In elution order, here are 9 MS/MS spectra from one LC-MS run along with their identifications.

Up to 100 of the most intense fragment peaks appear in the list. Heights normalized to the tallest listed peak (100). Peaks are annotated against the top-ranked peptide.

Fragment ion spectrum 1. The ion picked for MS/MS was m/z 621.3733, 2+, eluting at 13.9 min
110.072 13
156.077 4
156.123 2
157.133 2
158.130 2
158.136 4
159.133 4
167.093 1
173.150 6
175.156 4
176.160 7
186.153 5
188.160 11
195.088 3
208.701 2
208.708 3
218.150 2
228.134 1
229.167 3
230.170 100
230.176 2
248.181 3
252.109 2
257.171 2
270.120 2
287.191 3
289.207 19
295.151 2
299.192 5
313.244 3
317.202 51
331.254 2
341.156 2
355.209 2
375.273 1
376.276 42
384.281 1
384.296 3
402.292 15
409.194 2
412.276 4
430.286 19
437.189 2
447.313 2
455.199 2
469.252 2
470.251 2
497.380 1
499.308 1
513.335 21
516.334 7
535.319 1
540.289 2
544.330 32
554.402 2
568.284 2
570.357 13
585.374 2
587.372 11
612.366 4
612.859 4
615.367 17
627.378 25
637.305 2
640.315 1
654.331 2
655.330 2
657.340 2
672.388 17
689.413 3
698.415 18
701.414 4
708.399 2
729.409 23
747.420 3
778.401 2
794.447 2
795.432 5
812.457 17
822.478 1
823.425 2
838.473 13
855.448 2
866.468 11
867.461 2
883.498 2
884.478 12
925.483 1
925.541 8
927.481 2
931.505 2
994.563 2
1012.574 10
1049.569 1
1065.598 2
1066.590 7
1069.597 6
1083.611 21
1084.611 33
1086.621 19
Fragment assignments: 376.28 y1 +K(+229.16) | 513.34 y2 +H | 570.36 y3 +G | 627.38 y4 +G | 698.42 y5 +A | 812.46 y6 +N | 925.54 y7 +I | 317.20 b1 +(+229.16)-S | 430.29 b2 +I | 544.33 b3 +N | 615.37 b4 +A | 672.39 b5 +G | 729.41 b6 +G | 866.47 b7 +H | 795.43 y6-NH3 | 412.28 b2-H2O | 289.21 a1 | 402.29 a2 | 516.33 a3 | 587.37 a4 | 701.41 a6 | 838.47 a7 | 612.37 prec-H2O 2+ | 612.86 prec-NH3 2+ | 167.09 GH-CO internal | 195.09 GH internal | 228.13 IN internal | 252.11 GGH internal | 110.07 imm(H) | 230.17 intact tag
Leading candidate: (+229.16)-SINAGGHK(+229.16) (prob. 99%)
Modifications: a TMT 6/10/11-plex tag on the N-terminus and a TMT 6/10/11-plex tag on K8
Precursor mass error: +2.2 ppm
Intensity explained: 66%
Bonds covered: 7 of 7
Observed mass: 1240.732 Da
Residues the ladder does not order: none

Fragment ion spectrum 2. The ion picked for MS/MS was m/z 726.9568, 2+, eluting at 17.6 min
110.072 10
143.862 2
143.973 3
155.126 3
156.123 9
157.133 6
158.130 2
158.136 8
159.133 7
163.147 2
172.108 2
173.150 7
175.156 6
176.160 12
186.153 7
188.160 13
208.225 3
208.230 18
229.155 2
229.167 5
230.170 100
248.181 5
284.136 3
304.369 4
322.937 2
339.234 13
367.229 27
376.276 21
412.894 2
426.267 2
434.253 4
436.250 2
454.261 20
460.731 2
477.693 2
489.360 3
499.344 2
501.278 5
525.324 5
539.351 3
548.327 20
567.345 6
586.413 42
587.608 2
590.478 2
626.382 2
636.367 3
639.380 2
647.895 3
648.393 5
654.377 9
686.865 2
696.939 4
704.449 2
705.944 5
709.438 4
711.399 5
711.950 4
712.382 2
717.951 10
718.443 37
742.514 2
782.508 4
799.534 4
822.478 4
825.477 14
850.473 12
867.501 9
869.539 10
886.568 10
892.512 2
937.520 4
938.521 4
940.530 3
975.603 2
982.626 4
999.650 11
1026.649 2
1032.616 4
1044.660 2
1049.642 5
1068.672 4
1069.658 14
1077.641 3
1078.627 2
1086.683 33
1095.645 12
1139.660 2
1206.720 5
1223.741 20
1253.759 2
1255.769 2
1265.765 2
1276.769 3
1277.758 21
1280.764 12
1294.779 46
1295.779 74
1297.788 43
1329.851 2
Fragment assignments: 376.28 y1 +K(+229.16) | 489.36 y2 +L | 586.41 y3 +P | 742.51 y4 +R | 799.53 y5 +G | 886.57 y6 +S | 999.65 y7 +L | 1086.68 y8 +S | 367.23 b1 +(+229.16)-H | 454.26 b2 +S | 567.35 b3 +L | 654.38 b4 +S | 711.40 b5 +G | 867.50 b6 +R | 434.25 b6 2+ | 1077.64 b8 +PL | 782.51 y5-NH3 | 869.54 y6-NH3 | 982.63 y7-NH3 | 1068.67 y8-H2O | 1069.66 y8-NH3 | 436.25 b2-H2O | 636.37 b4-H2O | 850.47 b6-NH3 | 339.23 a1 | 426.27 a2 | 539.35 a3 | 626.38 a4 | 1049.64 a8 | 717.95 prec-H2O 2+ | 718.44 prec-NH3 2+ | 110.07 imm(H) | 230.17 intact tag
Leading candidate: (+229.16)-HSLSGRPLK(+229.16) (prob. 99%)
Modifications: a TMT 6/10/11-plex tag on the N-terminus and a TMT 6/10/11-plex tag on K9
Precursor mass error: +0.8 ppm
Intensity explained: 48%
Bonds covered: 8 of 8
Observed mass: 1451.899 Da
Residues the ladder does not order: none

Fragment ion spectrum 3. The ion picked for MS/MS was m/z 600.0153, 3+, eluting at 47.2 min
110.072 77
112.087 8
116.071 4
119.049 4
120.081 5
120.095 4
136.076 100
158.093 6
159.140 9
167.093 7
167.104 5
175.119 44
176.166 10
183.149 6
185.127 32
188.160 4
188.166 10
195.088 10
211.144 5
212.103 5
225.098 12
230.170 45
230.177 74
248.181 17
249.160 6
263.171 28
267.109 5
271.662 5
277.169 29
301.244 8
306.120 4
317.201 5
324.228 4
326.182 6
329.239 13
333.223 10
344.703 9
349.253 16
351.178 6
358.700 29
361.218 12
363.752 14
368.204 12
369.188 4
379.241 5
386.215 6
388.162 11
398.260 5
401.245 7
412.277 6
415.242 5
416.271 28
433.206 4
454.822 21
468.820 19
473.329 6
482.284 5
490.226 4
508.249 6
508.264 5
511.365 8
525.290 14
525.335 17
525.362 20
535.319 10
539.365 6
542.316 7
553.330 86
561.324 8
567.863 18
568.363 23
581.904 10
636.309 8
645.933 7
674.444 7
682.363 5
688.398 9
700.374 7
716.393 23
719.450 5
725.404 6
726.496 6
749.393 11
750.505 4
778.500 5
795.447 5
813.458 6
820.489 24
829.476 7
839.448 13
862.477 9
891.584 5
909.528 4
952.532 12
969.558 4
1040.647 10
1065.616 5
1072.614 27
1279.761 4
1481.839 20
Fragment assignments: 175.12 y1 +R | 542.32 y4 +PNR | 271.66 y4 2+ | 969.56 y8 | 329.24 b1 +(+229.16)-V | 416.27 b2 +S | 553.33 b3 +H | 277.17 b3 2+ | 716.39 b4 +Y | 358.70 b4 2+ | 829.48 b5 +I | 415.24 b5 2+ | 158.09 y1-NH3 | 525.29 y4-NH3 | 725.40 y6-NH3 | 839.45 y7-NH3 | 952.53 y8-NH3 | 1065.62 y9-NH3 | 398.26 b2-H2O | 535.32 b3-H2O | 301.24 a1 | 525.34 a3 | 688.40 a4 | 183.15 LP-CO internal | 211.14 LP internal | 212.10 PN internal | 225.10 SH internal | 368.20 PNR internal | 388.16 SHY internal | 110.07 imm(H) | 112.09 imm(R-NH3) | 136.08 imm(Y) | 230.17 intact tag
Leading candidate: (+229.16)-VSHYIINSLPNRR (prob. 99%)
Modifications: a TMT 6/10/11-plex tag on the N-terminus
Precursor mass error: +1.6 ppm
Intensity explained: 49%
Bonds covered: 7 of 12
Observed mass: 1797.024 Da
Residues the ladder does not order: I6-L9, P10-R12

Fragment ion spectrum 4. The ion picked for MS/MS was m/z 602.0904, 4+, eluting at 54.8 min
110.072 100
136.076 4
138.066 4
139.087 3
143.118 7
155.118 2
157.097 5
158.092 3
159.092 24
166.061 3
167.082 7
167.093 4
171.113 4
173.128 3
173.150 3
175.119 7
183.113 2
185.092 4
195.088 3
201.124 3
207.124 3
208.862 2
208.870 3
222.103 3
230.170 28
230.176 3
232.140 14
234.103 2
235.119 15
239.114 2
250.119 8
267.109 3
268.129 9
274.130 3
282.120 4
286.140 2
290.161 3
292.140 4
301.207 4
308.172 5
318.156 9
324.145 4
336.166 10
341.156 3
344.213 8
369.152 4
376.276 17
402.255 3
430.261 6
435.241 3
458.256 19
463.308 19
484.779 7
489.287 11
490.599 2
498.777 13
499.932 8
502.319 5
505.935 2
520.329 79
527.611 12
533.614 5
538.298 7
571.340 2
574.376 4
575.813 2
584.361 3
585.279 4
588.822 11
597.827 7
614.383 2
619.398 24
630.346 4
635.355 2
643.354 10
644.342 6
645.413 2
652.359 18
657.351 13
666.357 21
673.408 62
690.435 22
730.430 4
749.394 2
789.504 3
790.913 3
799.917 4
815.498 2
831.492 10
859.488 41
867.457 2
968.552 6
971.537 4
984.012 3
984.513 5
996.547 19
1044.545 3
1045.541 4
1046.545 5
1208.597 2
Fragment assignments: 376.28 y1 +K(+229.16) | 463.31 y2 +S | 520.33 y3 +G | 619.40 y4 +V | 690.44 y5 +A | 789.50 y6 +V | 301.21 b1 +(+229.16)-A | 402.26 b2 +T | 489.29 b3 +S | 673.41 b5 +LA | 859.49 b6 +W | 996.55 b7 +H | 498.78 b7 2+ | 597.83 b9 2+ +PT | 666.36 b10 2+ +H | 505.94 b12 3+ +PS | 502.32 y3-H2O | 584.36 b4-H2O | 538.30 b8-H2O 2+ | 588.82 b9-H2O 2+ | 657.35 b10-H2O 2+ | 749.39 b12-H2O 2+ | 799.92 b13-H2O 2+ | 645.41 a5 | 831.49 a6 | 968.55 a7 | 143.12 VA-CO internal | 157.10 VG internal | 167.08 PS-H2O internal | 171.11 VA internal | 173.13 SL-CO internal | 183.11 SL-H2O internal | 185.09 PS internal | 201.12 SL internal | 207.12 HP-CO internal | 235.12 HP internal | 239.11 TH internal | 268.13 PST-H2O internal | 286.14 PST internal | 318.16 HPT-H2O internal | 324.15 WH internal | 336.17 HPT internal | 110.07 imm(H) | 159.09 imm(W) | 230.17 intact tag
Leading candidate: (+229.16)-ATSLAWHPTHPSTVAVGSK(+229.16) (prob. 99%)
Modifications: a TMT 6/10/11-plex tag on the N-terminus and a TMT 6/10/11-plex tag on K19
Precursor mass error: +2.3 ppm
Intensity explained: 71%
Bonds covered: 15 of 18
Observed mass: 2404.332 Da
Residues the ladder does not order: L4-A5, P8-T9, P11-S12

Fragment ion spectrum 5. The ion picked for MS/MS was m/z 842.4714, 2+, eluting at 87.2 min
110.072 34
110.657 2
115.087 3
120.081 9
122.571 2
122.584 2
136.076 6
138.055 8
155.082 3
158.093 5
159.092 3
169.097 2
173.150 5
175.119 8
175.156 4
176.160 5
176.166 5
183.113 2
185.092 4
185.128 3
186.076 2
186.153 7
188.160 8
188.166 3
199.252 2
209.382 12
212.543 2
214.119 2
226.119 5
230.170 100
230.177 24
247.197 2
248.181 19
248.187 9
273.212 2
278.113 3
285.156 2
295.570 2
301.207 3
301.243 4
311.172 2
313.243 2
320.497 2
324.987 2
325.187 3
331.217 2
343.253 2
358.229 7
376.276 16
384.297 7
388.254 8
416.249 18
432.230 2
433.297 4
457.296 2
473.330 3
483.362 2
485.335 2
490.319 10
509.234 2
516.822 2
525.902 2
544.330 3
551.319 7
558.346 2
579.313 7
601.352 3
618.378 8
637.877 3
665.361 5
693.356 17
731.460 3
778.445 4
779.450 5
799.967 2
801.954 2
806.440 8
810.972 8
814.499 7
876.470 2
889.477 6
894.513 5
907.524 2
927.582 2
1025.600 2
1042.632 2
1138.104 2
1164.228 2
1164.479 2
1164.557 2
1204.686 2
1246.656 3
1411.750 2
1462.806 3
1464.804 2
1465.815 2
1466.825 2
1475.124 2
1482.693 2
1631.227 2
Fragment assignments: 376.28 y1 +K(+229.16) | 490.32 y2 +N | 618.38 y3 +Q | 731.46 y4 +I | 416.25 b1 +(+229.16)-W | 579.31 b2 +Y | 693.36 b3 +N | 806.44 b4 +L | 601.35 y3-NH3 | 814.50 y5-CH4SO | 927.58 y6-CH4SO | 1204.69 y8-CH4SO | 889.48 b5-CH4SO | 388.25 a1 | 551.32 a2 | 665.36 a3 | 778.45 a4 | 136.08 imm(Y) | 159.09 imm(W) | 230.17 intact tag
Leading candidate: (+229.16)-WYNLM(+15.99)IQNK(+229.16) (prob. 99%)
Modifications: a TMT 6/10/11-plex tag on the N-terminus, oxidation on M5 and a TMT 6/10/11-plex tag on K9
Precursor mass error: +3.7 ppm
Intensity explained: 42%
Bonds covered: 8 of 8
Observed mass: 1682.928 Da
Residues the ladder does not order: none

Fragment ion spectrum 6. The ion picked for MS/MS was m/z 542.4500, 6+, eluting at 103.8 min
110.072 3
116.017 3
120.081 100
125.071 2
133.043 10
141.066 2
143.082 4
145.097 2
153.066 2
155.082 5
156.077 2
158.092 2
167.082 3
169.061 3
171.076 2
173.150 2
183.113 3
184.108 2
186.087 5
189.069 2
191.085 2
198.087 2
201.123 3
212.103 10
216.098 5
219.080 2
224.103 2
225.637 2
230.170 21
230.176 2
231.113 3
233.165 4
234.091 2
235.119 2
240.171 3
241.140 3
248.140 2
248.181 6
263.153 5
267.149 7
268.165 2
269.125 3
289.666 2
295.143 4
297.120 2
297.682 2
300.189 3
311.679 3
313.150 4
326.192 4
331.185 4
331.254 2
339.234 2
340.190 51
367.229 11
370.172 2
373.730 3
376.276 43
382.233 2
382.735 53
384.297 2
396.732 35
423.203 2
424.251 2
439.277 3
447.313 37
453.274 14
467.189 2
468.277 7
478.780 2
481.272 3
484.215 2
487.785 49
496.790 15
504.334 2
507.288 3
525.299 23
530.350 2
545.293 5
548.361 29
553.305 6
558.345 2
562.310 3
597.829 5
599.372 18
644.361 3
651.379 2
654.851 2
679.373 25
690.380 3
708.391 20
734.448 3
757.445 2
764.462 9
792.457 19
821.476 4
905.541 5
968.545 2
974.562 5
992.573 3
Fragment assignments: 376.28 y1 +K(+229.16) | 447.31 y2 +A | 548.36 y3 +T | 708.39 y4 +C(+57.02) | 821.48 y5 +I | 968.55 y6 +F | 367.23 b1 +(+229.16)-H | 468.28 b2 +T | 525.30 b3 +G | 263.15 b3 2+ | 311.68 b4 2+ +P | 679.37 b5 +G | 340.19 b5 2+ | 792.46 b6 +I | 396.73 b6 2+ | 905.54 b7 +L | 453.27 b7 2+ | 992.57 b8 +S | 496.79 b8 2+ | 562.31 b9 2+ +M | 597.83 b10 2+ +A | 654.85 b11 2+ +N | 530.35 y3-H2O | 690.38 y4-H2O | 225.64 b2-H2O 2+ | 507.29 b3-H2O | 331.19 b5-H2O 2+ | 974.56 b8-H2O | 487.79 b8-H2O 2+ | 553.31 b9-H2O 2+ | 339.23 a1 | 651.38 a5 | 764.46 a6 | 155.08 GP internal | 158.09 AN-CO internal | 183.11 LS-H2O internal | 184.11 PN-CO internal | 186.09 AN internal | 191.09 SM-CO internal | 198.09 NT-H2O internal | 201.12 LS internal | 212.10 PN internal | 216.10 NT internal | 219.08 SM internal | 267.15 FF-CO internal | 268.17 PGI internal | 269.13 GPN internal | 295.14 FF internal | 313.15 PNT internal | 370.17 GPNT internal | 423.20 QFF internal | 484.22 PNTNG internal | 110.07 imm(H) | 120.08 imm(F) | 133.04 imm(C(cam)) | 230.17 intact tag
Leading candidate: (+229.16)-HTGPGILSMANAGPNTNGSQFFIC(+57.02)TAK(+229.16) (prob. 99%)
Modifications: a TMT 6/10/11-plex tag on the N-terminus, carbamidomethylation on C24 and a TMT 6/10/11-plex tag on K27
Precursor mass error: +2.7 ppm
Intensity explained: 78%
Bonds covered: 17 of 26
Observed mass: 3248.656 Da
Residues the ladder does not order: A12-F21

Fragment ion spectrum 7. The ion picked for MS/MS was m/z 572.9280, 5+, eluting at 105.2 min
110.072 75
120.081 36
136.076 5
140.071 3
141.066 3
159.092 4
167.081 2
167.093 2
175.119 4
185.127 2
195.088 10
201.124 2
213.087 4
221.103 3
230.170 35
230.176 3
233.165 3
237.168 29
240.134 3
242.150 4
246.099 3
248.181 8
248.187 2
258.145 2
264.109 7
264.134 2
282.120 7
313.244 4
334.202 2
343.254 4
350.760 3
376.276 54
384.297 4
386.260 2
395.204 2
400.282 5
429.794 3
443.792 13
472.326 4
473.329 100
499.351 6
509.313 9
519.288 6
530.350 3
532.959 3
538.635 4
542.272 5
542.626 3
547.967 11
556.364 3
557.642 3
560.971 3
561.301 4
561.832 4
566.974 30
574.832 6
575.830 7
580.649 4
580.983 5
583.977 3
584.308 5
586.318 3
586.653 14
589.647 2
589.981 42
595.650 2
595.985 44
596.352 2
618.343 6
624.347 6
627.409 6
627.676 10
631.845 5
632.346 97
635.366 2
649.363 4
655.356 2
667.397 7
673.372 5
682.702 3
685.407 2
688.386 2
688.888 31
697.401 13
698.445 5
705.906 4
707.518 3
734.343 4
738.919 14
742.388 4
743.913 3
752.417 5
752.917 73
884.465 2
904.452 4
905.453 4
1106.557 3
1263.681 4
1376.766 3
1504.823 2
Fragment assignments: 376.28 y1 +K(+229.16) | 473.33 y2 +P | 237.17 y2 2+ | 343.25 b1 +(+229.16)-L | 350.76 b2 2+ +K(+229.16) | 443.79 b4 2+ +GE | 509.31 b5 2+ +M | 574.83 b6 2+ +M | 1263.68 b7 +D | 632.35 b7 2+ | 1376.77 b8 +L | 688.89 b8 2+ | 1504.82 b9 +Q | 752.92 b9 2+ | 547.97 b10 3+ +H | 566.97 b11 3+ +G | 595.99 b12 3+ +S | 682.70 b14 3+ +LF | 556.36 y3-H2O | 685.41 y4-NH3 | 743.91 b9-H2O 2+ | 884.47 b12-H2O 2+ | 167.09 HG-CO internal | 195.09 HG internal | 201.12 SL internal | 240.13 GSL-H2O internal | 242.15 LQ internal | 258.15 GSL internal | 264.11 HGS-H2O internal | 282.12 HGS internal | 395.20 HGSL internal | 110.07 imm(H) | 120.08 imm(F) | 230.17 intact tag
Leading candidate: (+229.16)-LK(+229.16)GEMMDLQHGSLFLQTPK(+229.16) (prob. 99%)
Modifications: a TMT 6/10/11-plex tag on the N-terminus, a TMT 6/10/11-plex tag on K2 and a TMT 6/10/11-plex tag on K19
Precursor mass error: +2.7 ppm
Intensity explained: 68%
Bonds covered: 14 of 18
Observed mass: 2859.604 Da
Residues the ladder does not order: G3-E4, L13-F14, L15-T17

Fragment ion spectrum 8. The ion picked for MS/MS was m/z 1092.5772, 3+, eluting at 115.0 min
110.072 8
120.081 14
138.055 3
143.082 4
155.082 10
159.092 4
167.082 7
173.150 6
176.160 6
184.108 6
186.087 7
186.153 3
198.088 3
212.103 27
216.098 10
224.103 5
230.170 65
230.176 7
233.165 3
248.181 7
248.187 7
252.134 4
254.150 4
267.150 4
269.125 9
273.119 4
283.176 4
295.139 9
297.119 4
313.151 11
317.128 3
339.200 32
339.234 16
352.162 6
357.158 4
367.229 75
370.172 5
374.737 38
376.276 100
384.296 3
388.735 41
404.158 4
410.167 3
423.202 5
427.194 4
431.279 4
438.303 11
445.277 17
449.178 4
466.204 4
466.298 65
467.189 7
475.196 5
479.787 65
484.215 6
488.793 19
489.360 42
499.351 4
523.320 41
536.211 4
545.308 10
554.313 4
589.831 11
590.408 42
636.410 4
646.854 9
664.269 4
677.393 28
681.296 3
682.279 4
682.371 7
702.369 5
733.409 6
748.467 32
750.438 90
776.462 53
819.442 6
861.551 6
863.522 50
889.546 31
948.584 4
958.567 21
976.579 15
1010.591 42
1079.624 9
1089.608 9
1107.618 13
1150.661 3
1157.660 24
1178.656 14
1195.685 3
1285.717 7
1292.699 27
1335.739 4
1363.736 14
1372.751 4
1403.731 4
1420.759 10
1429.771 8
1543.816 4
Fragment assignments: 376.28 y1 +K(+229.16) | 489.36 y2 +I | 590.41 y3 +T | 750.44 y4 +C(+57.02) | 863.52 y5 +I | 1010.59 y6 +F | 1157.66 y7 +F | 1285.72 y8 +Q | 1372.75 y9 +S | 1429.77 y10 +G | 1543.82 y11 +N | 367.23 b1 +(+229.16)-H | 466.30 b2 +V | 523.32 b3 +G | 677.39 b5 +PG | 339.20 b5 2+ | 776.46 b6 +V | 388.74 b6 2+ | 889.55 b7 +L | 445.28 b7 2+ | 976.58 b8 +S | 488.79 b8 2+ | 1107.62 b9 +M | 554.31 b9 2+ | 1178.66 b10 +A | 589.83 b10 2+ | 1292.70 b11 +N | 646.85 b11 2+ | 1363.74 b12 +A | 682.37 b12 2+ | 1420.76 b13 +G | 733.41 y4-NH3 | 958.57 b8-H2O | 479.79 b8-H2O 2+ | 1089.61 b9-H2O | 545.31 b9-H2O 2+ | 1403.73 b13-NH3 | 702.37 b13-NH3 2+ | 339.23 a1 | 438.30 a2 | 748.47 a6 | 861.55 a7 | 948.58 a8 | 1079.62 a9 | 1150.66 a10 | 1335.74 a12 | 155.08 GP internal | 184.11 PN-CO internal | 186.09 AN internal | 198.09 NT-H2O internal | 212.10 PN internal | 216.10 NT internal | 254.15 VGP internal | 269.13 GPN internal | 273.12 TNG internal | 295.14 PNT-H2O internal | 313.15 PNT internal | 317.13 MAN internal | 370.17 GPNT internal | 404.16 SMAN internal | 423.20 QFF internal | 427.19 PNTN internal | 484.22 PNTNG internal | 110.07 imm(H) | 120.08 imm(F) | 230.17 intact tag
Leading candidate: (+229.16)-HVGPGVLSMANAGPNTNGSQFFIC(+57.02)TIK(+229.16) (prob. 99%)
Modifications: a TMT 6/10/11-plex tag on the N-terminus, carbamidomethylation on C24 and a TMT 6/10/11-plex tag on K27
Precursor mass error: +3.1 ppm
Intensity explained: 88%
Bonds covered: 23 of 26
Observed mass: 3274.710 Da
Residues the ladder does not order: P4-G5, P14-T16

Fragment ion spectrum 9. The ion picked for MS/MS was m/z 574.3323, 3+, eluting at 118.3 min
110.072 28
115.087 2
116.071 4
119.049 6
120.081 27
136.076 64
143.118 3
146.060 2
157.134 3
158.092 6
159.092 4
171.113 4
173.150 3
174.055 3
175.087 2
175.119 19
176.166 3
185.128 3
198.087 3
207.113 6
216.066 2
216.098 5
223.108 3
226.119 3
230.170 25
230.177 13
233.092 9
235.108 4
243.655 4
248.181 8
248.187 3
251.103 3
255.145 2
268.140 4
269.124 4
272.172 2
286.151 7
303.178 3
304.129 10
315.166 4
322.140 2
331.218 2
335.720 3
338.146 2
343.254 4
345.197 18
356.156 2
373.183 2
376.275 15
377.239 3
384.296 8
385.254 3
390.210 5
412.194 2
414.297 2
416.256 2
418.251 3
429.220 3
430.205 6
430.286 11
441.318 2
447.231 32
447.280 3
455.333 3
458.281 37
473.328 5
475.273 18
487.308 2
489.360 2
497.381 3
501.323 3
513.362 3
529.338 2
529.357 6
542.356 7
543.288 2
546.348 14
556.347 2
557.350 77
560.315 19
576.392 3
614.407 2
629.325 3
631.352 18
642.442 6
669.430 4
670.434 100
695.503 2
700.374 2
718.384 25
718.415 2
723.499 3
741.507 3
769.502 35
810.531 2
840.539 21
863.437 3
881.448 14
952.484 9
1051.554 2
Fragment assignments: 175.12 y1 +R | 303.18 y2 +Q | 390.21 y3 +S | 447.23 y4 +G | 560.32 y5 +L | 631.35 y6 +A | 718.38 y7 +S | 881.45 y8 +Y | 952.48 y9 +A | 1051.55 y10 +V | 345.20 b1 +(+229.16)-D | 458.28 b2 +I | 557.35 b3 +V | 670.43 b4 +L | 769.50 b5 +V | 840.54 b6 +A | 158.09 y1-NH3 | 286.15 y2-NH3 | 373.18 y3-NH3 | 429.22 y4-H2O | 430.21 y4-NH3 | 543.29 y5-NH3 | 700.37 y7-H2O | 863.44 y8-H2O | 430.29 a2 | 529.36 a3 | 642.44 a4 | 741.51 a5 | 143.12 VA-CO internal | 157.13 AL-CO internal | 171.11 VA internal | 185.13 AL internal | 198.09 SQ-H2O internal | 207.11 AY-CO internal | 216.10 SQ internal | 223.11 YS-CO internal | 233.09 YS-H2O internal | 235.11 AY internal | 251.10 YS internal | 304.13 AYS-H2O internal | 322.14 AYS internal | 136.08 imm(Y) | 230.17 intact tag
Leading candidate: (+229.16)-DIVLVAYSALGSQR (prob. 99%)
Modifications: a TMT 6/10/11-plex tag on the N-terminus
Precursor mass error: +1.7 ppm
Intensity explained: 70%
Bonds covered: 13 of 13
Observed mass: 1719.975 Da
Residues the ladder does not order: none

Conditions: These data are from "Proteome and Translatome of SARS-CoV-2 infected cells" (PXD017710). Sample organism: Homo sapiens. Experimental condition: run type: fraction series; material: cells; fraction: 8. Peptides were produced with trypsin as the protease. Run on Q Exactive HF, fragmented with HCD.